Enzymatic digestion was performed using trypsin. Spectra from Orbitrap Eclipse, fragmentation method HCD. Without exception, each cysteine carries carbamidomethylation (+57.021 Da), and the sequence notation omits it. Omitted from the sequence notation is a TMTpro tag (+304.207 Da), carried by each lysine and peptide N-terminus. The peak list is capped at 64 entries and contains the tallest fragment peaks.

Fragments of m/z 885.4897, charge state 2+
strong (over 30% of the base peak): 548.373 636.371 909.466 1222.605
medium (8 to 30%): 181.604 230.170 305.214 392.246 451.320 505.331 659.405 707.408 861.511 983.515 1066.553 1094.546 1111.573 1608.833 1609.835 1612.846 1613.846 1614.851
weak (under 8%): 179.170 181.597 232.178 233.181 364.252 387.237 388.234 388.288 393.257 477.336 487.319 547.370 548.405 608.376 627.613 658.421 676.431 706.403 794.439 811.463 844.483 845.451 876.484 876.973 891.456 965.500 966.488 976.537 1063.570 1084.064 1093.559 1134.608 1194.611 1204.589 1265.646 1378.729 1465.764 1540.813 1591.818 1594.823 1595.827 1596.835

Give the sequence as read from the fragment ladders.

For precursor m/z 885.4897 and charge 2+: neutral mass 1768.965 Da.

y ions read from the C-terminal end; the starting point is water plus a proton (19.018):
y1 451.320: +432.302 = K(+304.21)
y2 548.373: +97.053 = P
y3 676.431: +128.058 = Q
y5 861.511: +185.080 = a gap that could be A + N, or G + Q
y6 976.537: +115.026 = D
y7 1063.570: +87.033 = S
y8 1134.608: +71.038 = A
y9 1265.646: +131.038 = M
y10 1378.729: +113.083 = L/I
What is left from the last y ion to MH+: 391.24 = S with the terminal +304.21

Stepping through the b ions from the N-terminus, beginning from a proton (1.007):
b1 392.246: +391.239 = S with the terminal +304.21
b2 505.331: +113.085 = L/I
b3 636.371: +131.040 = M
b4 707.408: +71.037 = A
b5 794.439: +87.031 = S
b6 909.466: +115.027 = D
b7 966.488: +57.022 = G
b8 1094.546: +128.058 = Q
b9 1222.605: +128.059 = Q
(MH+ - H2O) less the final b ion: 529.36 = a gap that could be K(+304.21) + P

It matches SLMASDGQQPK, which is 1768.964 Da by calculation. The mass differences alone cannot distinguish L from I.

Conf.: 99%
Assigned peaks: intact tag = 305.214, a1 = 364.252, b1 = 392.246, y1 = 451.320, a2 = 477.336, b2-18 = 487.319, b2 = 505.331, y2 = 548.373, a3 = 608.376, b3 = 636.371, y3-18 = 658.421, y3-17 = 659.405, y3 = 676.431, b4 = 707.408, b5 = 794.439, y5-17 = 844.483, y5 = 861.511, prec-18^2 = 876.484, prec-17^2 = 876.973, b6-18 = 891.456, b6 = 909.466, b7 = 966.488, y6 = 976.537, y7 = 1063.570, a8 = 1066.553, b8 = 1094.546, y8 = 1134.608, a9 = 1194.611, b9-18 = 1204.589, b9 = 1222.605, y9 = 1265.646, y10 = 1378.729